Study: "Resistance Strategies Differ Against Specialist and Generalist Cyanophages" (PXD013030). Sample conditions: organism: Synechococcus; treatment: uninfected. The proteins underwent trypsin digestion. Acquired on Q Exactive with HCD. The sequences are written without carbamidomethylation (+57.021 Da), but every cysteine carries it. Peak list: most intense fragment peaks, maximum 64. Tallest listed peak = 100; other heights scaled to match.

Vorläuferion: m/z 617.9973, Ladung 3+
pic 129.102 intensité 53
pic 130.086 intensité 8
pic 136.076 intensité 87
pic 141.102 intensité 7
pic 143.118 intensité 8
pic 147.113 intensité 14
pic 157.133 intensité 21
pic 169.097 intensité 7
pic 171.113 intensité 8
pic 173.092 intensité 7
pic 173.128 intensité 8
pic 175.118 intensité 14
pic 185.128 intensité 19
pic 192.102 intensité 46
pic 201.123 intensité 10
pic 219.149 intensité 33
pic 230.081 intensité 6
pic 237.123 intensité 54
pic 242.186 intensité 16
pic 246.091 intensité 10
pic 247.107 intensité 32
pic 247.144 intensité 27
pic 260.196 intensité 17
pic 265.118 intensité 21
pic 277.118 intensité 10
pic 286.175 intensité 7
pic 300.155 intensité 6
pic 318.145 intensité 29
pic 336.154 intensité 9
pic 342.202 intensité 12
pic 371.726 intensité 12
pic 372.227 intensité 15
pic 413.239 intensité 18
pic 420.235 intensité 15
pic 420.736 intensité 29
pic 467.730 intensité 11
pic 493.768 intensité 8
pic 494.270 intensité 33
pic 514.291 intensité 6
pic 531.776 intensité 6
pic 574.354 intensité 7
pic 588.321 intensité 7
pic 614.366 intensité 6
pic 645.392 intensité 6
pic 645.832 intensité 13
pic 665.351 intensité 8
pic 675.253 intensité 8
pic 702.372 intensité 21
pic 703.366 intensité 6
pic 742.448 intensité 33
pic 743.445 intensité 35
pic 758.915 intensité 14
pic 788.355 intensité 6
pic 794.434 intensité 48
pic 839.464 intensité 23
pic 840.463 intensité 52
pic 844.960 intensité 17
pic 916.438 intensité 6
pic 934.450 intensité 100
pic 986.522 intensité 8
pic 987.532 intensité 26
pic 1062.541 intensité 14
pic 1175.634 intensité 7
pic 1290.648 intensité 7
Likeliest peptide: YTALLDLKPGDEFEIK (very strong)
Elemental formula: C86H134N18O27; Monoisotopic mass: 1850.9666 Da; Mass error: +1.9 ppm; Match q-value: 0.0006; Precursor neutral mass: 1850.970 Da; Residues whose order the peaks leave open: P9-D11, E12-E14
Fragment ions: 129.102 is y1-H2O | 130.086 is y1-NH3 | 136.076 is Imm-Y | 147.113 is y1 | 157.133 is internal AL-CO | 173.092 is internal TA | 185.128 is internal AL | 237.123 is a2 | 242.186 is y2-H2O | 247.107 is b2-H2O | 260.196 is y2 | 265.118 is b2 | 277.118 is internal EF | 286.175 is internal TAL | 318.145 is b3-H2O | 336.154 is b3 | 342.202 is internal LLD | 413.239 is internal ALLD | 467.730 is y8²⁺ | 531.776 is y9²⁺ | 588.321 is y10²⁺ | 645.832 is y11²⁺ | 665.351 is y5 | 702.372 is y12²⁺ | 758.915 is y13²⁺ | 794.434 is y14²⁺ | 844.960 is y15²⁺ | 916.438 is y8-H2O | 934.450 is y8 | 1062.541 is y9 | 1175.634 is y10 | 1290.648 is y11